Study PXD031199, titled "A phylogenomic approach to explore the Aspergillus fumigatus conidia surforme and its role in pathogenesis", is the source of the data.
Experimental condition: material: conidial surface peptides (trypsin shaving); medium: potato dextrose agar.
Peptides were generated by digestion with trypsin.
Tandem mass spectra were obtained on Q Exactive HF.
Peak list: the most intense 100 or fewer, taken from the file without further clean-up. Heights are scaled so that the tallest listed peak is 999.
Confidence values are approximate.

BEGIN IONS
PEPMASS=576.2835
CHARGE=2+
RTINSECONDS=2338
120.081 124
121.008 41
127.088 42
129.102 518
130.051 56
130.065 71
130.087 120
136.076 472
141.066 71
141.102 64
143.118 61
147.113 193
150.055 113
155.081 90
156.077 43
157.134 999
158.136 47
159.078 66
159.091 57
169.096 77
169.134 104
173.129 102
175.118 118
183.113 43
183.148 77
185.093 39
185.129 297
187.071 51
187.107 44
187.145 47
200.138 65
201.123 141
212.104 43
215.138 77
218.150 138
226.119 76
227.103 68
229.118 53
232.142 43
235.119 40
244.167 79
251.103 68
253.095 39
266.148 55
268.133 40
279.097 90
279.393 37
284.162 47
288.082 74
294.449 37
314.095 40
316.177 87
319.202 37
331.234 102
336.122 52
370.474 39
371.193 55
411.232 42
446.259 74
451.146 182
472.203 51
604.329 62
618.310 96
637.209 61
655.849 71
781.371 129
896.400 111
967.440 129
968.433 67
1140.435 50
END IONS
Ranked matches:
1) AIADYGDDLAK 99%
Modified residues: none; Molecular formula: C50H78N12O19; Precursor error: +1.6 ppm; Intensity explained: 61%; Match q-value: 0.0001; Neutral mass: 1150.552 Da; Termini: one end was not made by the enzyme
Marked peaks:
147.113  y_1 +K
218.150  y_2 +A
331.234  y_3 +L
446.259  y_4 +D
618.310  y_6 +GD
781.371  y_7 +Y
896.400  y_8 +D
967.440  y_9 +A
185.129  b_2 +AI
371.193  b_4 +AD
129.102  y_1-H2O
130.087  y_1-NH3
200.138  y_2-H2O
201.123  y_2-NH3
157.134  a_2
159.078  int AD-CO
187.071  int AD
229.118  int DL
251.103  int DY-CO
279.097  int DY
288.082  int GDD
336.122  int DYG
451.146  int DYGD
136.076  immonium Y
158.136  a_2 iso1